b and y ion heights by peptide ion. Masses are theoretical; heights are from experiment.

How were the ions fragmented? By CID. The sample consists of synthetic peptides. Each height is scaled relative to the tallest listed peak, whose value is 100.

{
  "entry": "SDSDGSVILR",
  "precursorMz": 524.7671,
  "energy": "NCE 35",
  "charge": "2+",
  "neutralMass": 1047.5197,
  "mz_values": [175.1190,203.0663,288.2030,290.0983,294.1974,322.7081,380.2216,401.2871,405.1252,423.7376,462.1467,481.2511,500.3555,549.1787,587.3875,644.4090,648.2471,759.4359,761.3312,846.4680,874.4153,961.4949],
  "intensity_values": [23,35,44,11,1,1,1,76,26,25,9,4,50,13,25,75,22,36,21,100,17,1],
  "annotation": ["y1","b2","y2","b3","y5^2+","y6^2+","y7^2+","y3","b4","y8^2+","b5","y9^2+","y4","b6","y5","y6","b7","y7","b8","y8","b9","y9"]
}

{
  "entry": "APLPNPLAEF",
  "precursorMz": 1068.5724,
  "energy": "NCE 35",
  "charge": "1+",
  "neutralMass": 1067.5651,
  "mz_values": [366.1660,379.2340,479.2500,493.2769,576.3028,590.3297,690.3457,703.4138,774.4509,787.3985,900.4825,903.4935,997.5353],
  "intensity_values": [1,2,1,32,47,2,2,22,32,100,20,61,6],
  "annotation": ["y3","b4","y4","b5","y5","b6","y6","b7","b8","y7","y8","b9","y9"]
}

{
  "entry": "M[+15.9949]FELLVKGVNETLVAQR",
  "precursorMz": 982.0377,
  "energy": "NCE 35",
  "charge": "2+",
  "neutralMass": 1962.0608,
  "mz_values": [295.1111,303.1775,374.2146,424.1537,473.2831,515.2880,517.2912,537.2377,574.3126,586.3671,650.3218,657.3804,687.4148,689.3578,713.9225,749.3902,770.4645,795.4340,816.4574,877.4852,908.5200,930.5003,934.5067,1029.5687,1033.5751,1086.5902,1147.6180,1214.6852,1276.6606,1313.7535,1377.7083,1426.8376,1490.7924,1539.9218,1589.8607,1660.8978,1668.9644,1788.9564,1816.0327],
  "intensity_values": [4,2,10,11,12,1,1,14,1,16,14,6,13,2,4,22,11,3,8,14,6,26,5,13,8,100,3,47,2,32,1,11,2,2,5,1,1,3,1],
  "annotation": ["b2","y2","y3","b3","y4","y9^2+","b9^2+","b4","b10^2+","y5","b5","y12^2+","y6","b12^2+","y13^2+","b6","y14^2+","b14^2+","y7","b7","y16^2+","y8","b8","y9","b9","y10","b10","y11","b11","y12","b12","y13","b13","y14","b14","b15","y15","b16","y16"]
}

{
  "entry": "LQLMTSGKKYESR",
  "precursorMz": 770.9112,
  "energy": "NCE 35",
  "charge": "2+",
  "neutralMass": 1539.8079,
  "mz_values": [242.1499,262.1510,355.2340,391.1936,477.7538,486.2745,494.2864,528.2776,554.2569,575.8181,587.3221,593.7979,640.3394,650.3399,674.3542,682.3519,714.3692,810.4468,859.4706,867.4683,954.5003,987.5656,1055.5480,1150.6289,1186.5885,1279.6715,1299.6726,1366.7035],
  "intensity_values": [14,21,19,5,3,3,1,8,27,2,3,29,1,100,3,41,18,10,8,30,48,13,69,6,39,42,44,6],
  "annotation": ["b2","y2","b3","y3","y8^2+","b4","b9^2+","y9^2+","y4","b10^2+","b5","y10^2+","b11^2+","y11^2+","b6","y5","y12^2+","y6","b8","y7","y8","b9","y9","b10","y10","b11","y11","b12"]
}

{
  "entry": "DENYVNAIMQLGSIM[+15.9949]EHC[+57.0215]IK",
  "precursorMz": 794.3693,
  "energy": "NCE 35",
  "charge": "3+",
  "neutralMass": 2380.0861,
  "mz_values": [245.0768,260.1969,279.1469,343.6682,359.1198,417.1859,420.2275,517.2439,522.1830,545.7546,557.2864,602.2966,621.2515,666.3259,686.3290,731.8462,735.2944,788.3882,806.3315,823.9068,833.3644,880.9282,919.4156,930.4625,946.4485,981.4402,1011.9941,1033.4805,1050.4561,1061.4556,1069.0156,1090.5020,1117.9976,1133.5369,1178.5146,1203.5861,1291.5988,1331.6447,1348.6201,1462.6851],
  "intensity_values": [4,1,1,1,7,1,1,3,16,3,2,2,9,6,1,8,2,1,3,15,1,86,2,100,2,1,44,2,1,3,56,2,2,9,1,1,1,1,1,1],
  "annotation": ["b2","y2","y4^2+","y5^2+","b3","y6^2+","y3","y8^2+","b4","y9^2+","y4","y10^2+","b5","y11^2+","y5","y12^2+","b6","y13^2+","b7","y14^2+","y6","y15^2+","b8","y16^2+","y7","b17^2+","y17^2+","y8","b9","b18^2+","y18^2+","y9","b19^2+","y19^2+","b10","y10","b11","y11","b12","y12"]
}

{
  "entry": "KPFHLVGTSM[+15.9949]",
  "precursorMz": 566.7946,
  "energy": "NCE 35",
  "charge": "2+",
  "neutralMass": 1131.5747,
  "mz_values": [166.0532,226.1550,253.0853,312.1868,354.1329,361.7210,373.2234,380.6866,390.2318,411.1544,440.7556,454.2207,484.2716,502.7471,510.2228,510.2823,623.3069,623.3664,722.4348,760.3658,779.4563,880.5040,907.4342,967.5359,1004.4870],
  "intensity_values": [13,15,46,3,9,1,12,1,1,27,6,1,21,9,86,86,50,50,100,22,13,33,18,37,12],
  "annotation": ["y1","b2","y2","b5^2+","y3","b6^2+","b3","y7^2+","b7^2+","y4","b8^2+","y8^2+","b9^2+","y9^2+","y5","b4","y6","b5","b6","y7","b7","b8","y8","b9","y9"]
}

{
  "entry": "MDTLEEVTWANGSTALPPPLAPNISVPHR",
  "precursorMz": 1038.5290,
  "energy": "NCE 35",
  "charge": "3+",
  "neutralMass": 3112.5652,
  "mz_values": [298.1692,312.1779,409.2306,411.7327,460.2591,495.7776,508.2990,552.3196,590.2490,595.3311,600.8460,649.3724,708.4152,719.2916,789.9594,818.3600,822.4581,912.5099,919.4077,919.5108,990.5479,1005.0500,1103.6320,1105.4871,1176.5242,1200.6848,1290.5671,1297.7375,1327.1903,1347.5885,1394.7903,1434.2561,1434.6206,1470.2340,1507.8744,1578.9115,1606.7053,1679.9591,1719.7894,1766.9912,1816.8422,1913.8949,1938.0555],
  "intensity_values": [1,1,18,1,19,17,6,1,2,17,24,58,6,5,5,11,12,12,100,100,28,56,6,13,10,30,5,13,9,5,36,3,5,7,2,2,8,1,82,1,6,1,1],
  "annotation": ["y5^2+","y2","y3","y7^2+","y8^2+","y9^2+","y4","y10^2+","b5","y5","y11^2+","y12^2+","y6","b6","y15^2+","b7","y7","y18^2+","b8","y8","y9","y20^2+","y10","b9","b10","y11","b11","y12","y25^2+","b12","y13","y27^2+","b13","b28^2+","y14","y15","b15","y16","b16","y17","b17","b18","y19"]
}

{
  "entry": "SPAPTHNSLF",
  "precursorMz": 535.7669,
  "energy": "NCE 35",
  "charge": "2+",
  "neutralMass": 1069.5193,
  "mz_values": [166.0863,185.0921,256.1292,279.1703,296.1479,353.1694,353.1819,359.6796,366.2024,396.6854,408.2060,453.2274,480.2453,492.2509,591.2885,617.3042,705.3315,718.3519,792.3635,815.4046,886.4418,905.4476,983.4945],
  "intensity_values": [17,7,14,7,1,5,5,1,1,15,3,100,4,13,4,4,3,3,12,29,16,52,1],
  "annotation": ["y1","b2","b3","y2","b6^2+","b7^2+","b4","y6^2+","y3","b8^2+","y7^2+","b9^2+","y4","y9^2+","b6","y5","b7","y6","b8","y7","y8","b9","y9"]
}

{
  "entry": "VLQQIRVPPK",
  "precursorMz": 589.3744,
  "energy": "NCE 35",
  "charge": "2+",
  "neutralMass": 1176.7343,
  "mz_values": [213.1598,244.1656,298.6976,341.2183,355.2396,369.7347,419.2689,440.2867,467.7953,469.2769,483.2982,516.3217,539.8402,582.3610,596.3879,709.4719,738.4621,837.5305,934.5833,965.5891,1031.6360,1078.6731],
  "intensity_values": [5,13,4,50,3,7,8,16,13,8,34,8,28,9,14,17,22,100,12,15,10,1],
  "annotation": ["b2","y2","y5^2+","y3","y6^2+","b6^2+","y7^2+","y4","b8^2+","b4","y8^2+","b9^2+","y9^2+","b5","y5","y6","b6","y7","b8","y8","b9","y9"]
}

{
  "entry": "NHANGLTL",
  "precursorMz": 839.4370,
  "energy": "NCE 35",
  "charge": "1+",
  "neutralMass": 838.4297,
  "mz_values": [252.1091,323.1462,403.2551,437.1891,494.2106,517.2980,588.3351,607.2947,708.3423,725.3940],
  "intensity_values": [7,13,1,7,11,1,10,100,56,12],
  "annotation": ["b2","b3","y4","b4","b5","y5","y6","b6","b7","y7"]
}

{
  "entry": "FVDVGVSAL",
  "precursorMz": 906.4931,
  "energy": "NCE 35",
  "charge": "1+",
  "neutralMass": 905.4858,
  "mz_values": [290.1711,362.1711,389.2395,446.2609,461.2395,518.2609,545.3293,617.3293,660.3563,704.3614,759.4247,775.3985],
  "intensity_values": [1,4,1,6,4,10,8,47,11,28,1,100],
  "annotation": ["y3","b3","y4","y5","b4","b5","y6","b6","y7","b7","y8","b8"]
}

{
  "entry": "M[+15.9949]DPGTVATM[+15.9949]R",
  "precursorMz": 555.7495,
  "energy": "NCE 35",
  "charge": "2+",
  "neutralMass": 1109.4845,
  "mz_values": [175.1190,263.0696,297.1574,322.1544,360.1224,376.1920,417.1439,423.2020,424.7184,482.2318,494.2391,518.1915,593.3076,617.2599,688.2971,694.3552,751.3767,789.3447,848.4294,936.3801,963.4564],
  "intensity_values": [1,33,1,3,3,1,3,13,92,2,35,11,20,20,9,6,5,3,100,2,2],
  "annotation": ["y1","b2","y5^2+","y2","b3","y7^2+","b4","y3","y8^2+","y9^2+","y4","b5","y5","b6","b7","y6","y7","b8","y8","b9","y9"]
}

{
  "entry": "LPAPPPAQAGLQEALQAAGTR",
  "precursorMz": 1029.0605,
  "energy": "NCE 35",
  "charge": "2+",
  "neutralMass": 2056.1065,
  "mz_values": [404.2252,475.2623,573.3395,603.3209,644.3766,716.4050,772.4352,787.4421,791.4208,839.9472,843.4723,888.4736,900.4938,916.4847,923.9921,972.5185,1013.5778,1044.5432,1157.6273,1214.6488,1285.6859,1341.7162,1413.7445,1454.8002,1484.7816,1581.8344,1582.8588,1678.8871,1724.9330,1775.9398,1781.9545,1846.9769,1883.0022],
  "intensity_values": [1,1,2,2,2,1,2,2,3,7,5,100,1,5,23,8,3,4,1,7,9,2,2,1,1,5,1,7,1,1,1,2,1],
  "annotation": ["y4","y5","b6","y6","b7","y7","b8","y8","y16^2+","y17^2+","b9","y18^2+","b10","y9","y19^2+","y20^2+","b11","y10","y11","y12","y13","b14","y14","b15","y15","y16","b16","y17","b18","y18","b19","y19","b20"]
}